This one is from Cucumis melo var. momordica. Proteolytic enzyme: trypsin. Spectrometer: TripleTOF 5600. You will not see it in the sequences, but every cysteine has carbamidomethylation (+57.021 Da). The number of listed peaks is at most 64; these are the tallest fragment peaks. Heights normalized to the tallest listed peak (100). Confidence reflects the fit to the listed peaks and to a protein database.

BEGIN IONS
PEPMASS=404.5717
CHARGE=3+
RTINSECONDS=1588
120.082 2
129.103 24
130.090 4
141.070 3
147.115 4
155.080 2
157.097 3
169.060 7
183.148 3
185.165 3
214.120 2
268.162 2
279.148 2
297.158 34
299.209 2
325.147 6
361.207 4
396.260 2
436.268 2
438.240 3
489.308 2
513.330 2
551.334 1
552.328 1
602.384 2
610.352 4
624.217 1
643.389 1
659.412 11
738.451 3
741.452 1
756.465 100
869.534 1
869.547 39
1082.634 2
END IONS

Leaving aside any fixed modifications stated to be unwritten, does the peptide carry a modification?
No modifications to list.

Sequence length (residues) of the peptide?
It contains 12 residues.

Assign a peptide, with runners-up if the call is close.
EGGVLPGIKVDK - 99%

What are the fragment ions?
129.103,y1-H2O
147.115,y1
157.097,internal GV
169.060,b2-H2O
214.120,internal GGV
299.209,internal GIK
325.147,b4-H2O
361.207,y3
396.260,internal PGIK
438.240,b5-H2O
489.308,y4
513.330,y10²⁺
602.384,y5
659.412,y6
738.451,y7-H2O
756.465,y7
869.547,y8